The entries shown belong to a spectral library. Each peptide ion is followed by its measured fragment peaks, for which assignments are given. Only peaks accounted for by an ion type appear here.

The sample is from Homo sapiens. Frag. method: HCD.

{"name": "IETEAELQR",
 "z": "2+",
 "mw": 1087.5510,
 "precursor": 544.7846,
 "peaks": {"175.12": [0.18, "y1"],"213.09": [0.05, "internal-ET-H2O"],"215.14": [0.57, "a2"],"231.10": [0.04, "internal-ET"],"243.13": [0.51, "b2"],"300.16": [0.20, "y5-NH3(2+)"],"303.18": [0.09, "y2"],"344.18": [0.05, "b3"],"416.26": [0.12, "y3"],"616.34": [0.36, "y5"],"745.39": [0.14, "y6"],"846.43": [1.00, "y7"],"957.46": [0.10, "y8-H2O"],"975.48": [0.10, "y8"]}}
Probability correct: 99%